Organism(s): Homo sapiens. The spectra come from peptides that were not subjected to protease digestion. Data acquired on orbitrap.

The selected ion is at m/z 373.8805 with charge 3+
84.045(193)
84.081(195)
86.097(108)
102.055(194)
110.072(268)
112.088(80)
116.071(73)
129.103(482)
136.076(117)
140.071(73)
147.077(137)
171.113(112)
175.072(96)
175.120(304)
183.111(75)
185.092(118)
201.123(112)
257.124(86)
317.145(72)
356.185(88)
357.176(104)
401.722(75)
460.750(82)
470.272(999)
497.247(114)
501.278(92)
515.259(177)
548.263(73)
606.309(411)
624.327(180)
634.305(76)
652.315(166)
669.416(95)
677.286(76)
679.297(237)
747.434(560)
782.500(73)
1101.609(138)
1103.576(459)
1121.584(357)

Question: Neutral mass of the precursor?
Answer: Applying (m/z − 1.00728) × 3 yields 1118.620 Da.

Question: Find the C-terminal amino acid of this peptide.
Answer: R = arginine.

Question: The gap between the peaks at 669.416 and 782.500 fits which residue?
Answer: The gap amounts to 113.084; the matching residue is leucine or isoleucine (L/I) at residue mass 113.084.

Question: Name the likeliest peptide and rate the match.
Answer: SSYLTKHKR
Chance of being right: 0.95
Could also be: nothing close

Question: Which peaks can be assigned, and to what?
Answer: 175.120 y1, 669.416 y5, 782.500 y6, 175.072 b2, 147.077 a2, 84.081 Imm-K-NH3, 86.097 Imm-L/I, 110.072 Imm-H, 112.088 Imm-R-NH3, 136.076 Imm-Y

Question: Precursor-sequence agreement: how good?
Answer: By calculation the m/z is 373.8805, which means an error of 0.0 ppm.

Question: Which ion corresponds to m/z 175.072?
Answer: m/z 175.072 is identified as b2, representing the first 2 residues (SS), charge 1+.

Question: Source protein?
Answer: Zinc finger protein 267 (ZNF267, Q14586), residues 420 to 428.